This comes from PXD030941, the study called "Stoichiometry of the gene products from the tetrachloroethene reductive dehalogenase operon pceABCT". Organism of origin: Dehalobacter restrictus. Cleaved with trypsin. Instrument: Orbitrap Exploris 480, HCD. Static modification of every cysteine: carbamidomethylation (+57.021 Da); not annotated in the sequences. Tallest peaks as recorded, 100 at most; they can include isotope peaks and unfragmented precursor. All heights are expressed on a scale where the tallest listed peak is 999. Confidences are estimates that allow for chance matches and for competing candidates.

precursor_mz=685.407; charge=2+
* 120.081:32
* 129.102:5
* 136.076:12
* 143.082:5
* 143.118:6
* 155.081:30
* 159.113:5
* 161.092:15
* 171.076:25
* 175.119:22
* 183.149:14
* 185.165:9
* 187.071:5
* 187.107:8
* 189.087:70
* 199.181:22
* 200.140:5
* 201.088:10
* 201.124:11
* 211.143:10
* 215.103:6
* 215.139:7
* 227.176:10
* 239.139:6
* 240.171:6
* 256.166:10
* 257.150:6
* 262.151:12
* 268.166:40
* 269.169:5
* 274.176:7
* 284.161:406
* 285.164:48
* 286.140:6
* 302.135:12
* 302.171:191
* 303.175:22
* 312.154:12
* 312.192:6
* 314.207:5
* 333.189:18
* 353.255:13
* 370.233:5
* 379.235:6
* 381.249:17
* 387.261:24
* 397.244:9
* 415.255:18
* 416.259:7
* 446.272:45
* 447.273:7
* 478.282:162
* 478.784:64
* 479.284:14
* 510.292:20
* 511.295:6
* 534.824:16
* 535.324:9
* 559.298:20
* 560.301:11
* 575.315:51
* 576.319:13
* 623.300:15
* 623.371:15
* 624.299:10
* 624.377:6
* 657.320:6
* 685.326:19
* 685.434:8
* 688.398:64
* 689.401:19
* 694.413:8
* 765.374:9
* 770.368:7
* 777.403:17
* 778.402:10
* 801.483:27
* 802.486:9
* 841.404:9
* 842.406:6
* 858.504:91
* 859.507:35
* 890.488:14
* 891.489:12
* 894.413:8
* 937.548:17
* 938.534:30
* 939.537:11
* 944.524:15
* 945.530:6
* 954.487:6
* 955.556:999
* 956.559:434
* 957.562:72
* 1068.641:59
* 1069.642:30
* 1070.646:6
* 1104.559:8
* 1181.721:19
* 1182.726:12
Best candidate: TSLLPGLLEIASR
Probability: 99%
Molecular formula: C61H108N16O19; Source protein: Phenylalanine--tRNA ligase beta subunit (pheT, A0A857DFT3); Location: 551-563; Taxon: Dehalobacter restrictus; Measured neutral mass: 1368.799 Da; Residues the ladder does not order: T1-S2
Identified fragments: 155.081 int PG, 161.092 a2, 171.076 b2-H2O, 175.119 y1, 183.149 int LP-CO, 189.087 b2, 199.181 int LL-CO, 201.124 int SL, 211.143 int LP, 227.176 int LL, 262.151 y2, 268.166 int LPG, 269.169 int LPG iso1, 274.176 a3, 284.161 b3-H2O, 285.164 b3-H2O iso1, 302.171 b3, 303.175 b3 iso1, 314.207 int SLL, 333.189 y3, 381.249 int LLPG, 387.261 a4, 397.244 b4-H2O, 415.255 b4, 416.259 b4 iso1, 446.272 y4, 447.273 y4 iso1, 478.282 y9^2, 478.784 y9^2 iso1, 479.284 y9^2 iso2, 510.292 int PGLLE, 511.295 int PGLLE iso1, 534.824 y10^2, 535.324 y10^2 iso1, 575.315 y5, 576.319 y5 iso1, 688.398 y6, 689.401 y6 iso1, 801.483 y7, 802.486 y7 iso1, 858.504 y8, 859.507 y8 iso1, 937.548 y9-H2O, 938.534 y9-NH3, 939.537 y9-NH3 iso1, 955.556 y9, 956.559 y9 iso1, 957.562 y9 iso2, 1068.641 y10, 1069.642 y10 iso1, 1070.646 y10 iso2, 1181.721 y11, 1182.726 y11 iso1
Looks chimeric with: SDVINQINNVLAFPGM(+15.99)FR/3 at m/z 684.35, with 302.135 b3, 623.300 y5, 657.320 b6, 770.368 y6, 841.404 y7, 954.487 y8